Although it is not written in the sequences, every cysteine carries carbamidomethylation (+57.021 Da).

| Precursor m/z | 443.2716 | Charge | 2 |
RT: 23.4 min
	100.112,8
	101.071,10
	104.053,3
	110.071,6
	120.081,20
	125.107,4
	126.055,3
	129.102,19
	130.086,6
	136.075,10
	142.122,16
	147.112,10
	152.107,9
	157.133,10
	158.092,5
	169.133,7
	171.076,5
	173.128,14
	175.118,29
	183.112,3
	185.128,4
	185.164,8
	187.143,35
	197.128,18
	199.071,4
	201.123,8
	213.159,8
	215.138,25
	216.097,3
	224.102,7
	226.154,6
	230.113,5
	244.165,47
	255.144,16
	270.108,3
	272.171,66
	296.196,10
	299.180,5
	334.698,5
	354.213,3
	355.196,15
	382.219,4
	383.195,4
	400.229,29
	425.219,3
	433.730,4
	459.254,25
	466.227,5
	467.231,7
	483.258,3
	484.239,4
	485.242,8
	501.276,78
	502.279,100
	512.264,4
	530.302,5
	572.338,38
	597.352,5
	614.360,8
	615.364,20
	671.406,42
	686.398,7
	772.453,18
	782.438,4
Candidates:
#1 TLVISQPK [0.98]
Molecular formula: C40H72N10O12
Theoretical neutral mass: 884.5331 Da
Error: -5.0 ppm
Cleavages seen: 5 of 7
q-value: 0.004
Peptide ends: one end was not made by the enzyme
Explained peaks: 147.11 is y1, 244.17 is y2, 459.25 is y4, 572.34 is y5, 671.41 is y6, 215.14 is b2, 129.10 is y1-H2O, 130.09 is y1-NH3, 226.15 is y2-H2O, 354.21 is y3-H2O, 355.20 is y3-NH3, 197.13 is b2-H2O, 296.20 is b3-H2O, 187.14 is a2, 101.07 is immonium Q

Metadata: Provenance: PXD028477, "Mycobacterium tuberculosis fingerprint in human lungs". The study covers Homo sapiens and Mycobacterium tuberculosis H37Rv. The protease used was trypsin. The experiment used Q Exactive HF-X as its mass spectrometer.